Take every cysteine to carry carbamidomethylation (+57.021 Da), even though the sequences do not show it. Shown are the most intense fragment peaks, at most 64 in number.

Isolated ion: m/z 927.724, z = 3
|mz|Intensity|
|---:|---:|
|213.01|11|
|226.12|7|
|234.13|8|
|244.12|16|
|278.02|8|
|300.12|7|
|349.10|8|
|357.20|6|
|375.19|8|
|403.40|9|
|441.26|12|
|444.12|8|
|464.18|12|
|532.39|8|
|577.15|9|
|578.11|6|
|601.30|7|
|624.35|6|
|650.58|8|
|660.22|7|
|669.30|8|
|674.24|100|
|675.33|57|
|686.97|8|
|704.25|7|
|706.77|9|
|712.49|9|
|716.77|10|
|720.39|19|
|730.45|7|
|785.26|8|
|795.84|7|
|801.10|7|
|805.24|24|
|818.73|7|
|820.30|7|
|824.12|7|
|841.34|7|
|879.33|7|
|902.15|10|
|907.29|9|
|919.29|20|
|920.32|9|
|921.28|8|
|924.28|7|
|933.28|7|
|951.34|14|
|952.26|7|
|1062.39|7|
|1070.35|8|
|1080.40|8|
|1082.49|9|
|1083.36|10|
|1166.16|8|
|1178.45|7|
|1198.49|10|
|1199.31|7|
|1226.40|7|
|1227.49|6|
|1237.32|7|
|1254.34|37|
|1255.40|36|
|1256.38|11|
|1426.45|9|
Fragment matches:
ion	m/z
y2	234.13
y3	349.10
y4	464.18
y6	674.24
y7	805.24
y7²⁺	403.40
y8	919.29
y9	1082.49
y11	1254.34
y13	1426.45
b3	244.12
b4	375.19
b10	951.34
b12	1226.40
y11-NH3	1237.32
b3-H2O	226.12
b4-H2O	357.20
b5-H2O	444.12
b10-H2O	933.28
b11-H2O	1080.40
b13-H2O²⁺	669.30
b17-H2O²⁺	841.34
a11	1070.35
a12	1198.49
y5 or b6	577.15
y16-NH3²⁺ or y16-H2O²⁺	907.29
y6 13C	675.33
y8 13C	920.32
b10 13C	952.26
b12 13C	1227.49
y11 13C	1255.40
Best hit: GVSMSDGTTDFQETAGDYNMPIDDSK, confident, 99%
Modifications: none | Formula: C114H173N29O48S2 | Intensity explained: 64% | Species: Filifactor alocis | Measured neutral mass: 2780.150 Da

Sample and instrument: In terms of species, the sample is from Filifactor alocis. Sample conditions: material: cells; medium: fastidious anaerobe agar; time: 3 days; extract: tryptic digest (PreOmics iST). Proteolysis: trypsin. Acquisition: HCD on Orbitrap Fusion. Fragments were measured at unit resolution, so match them within 0.5 m/z.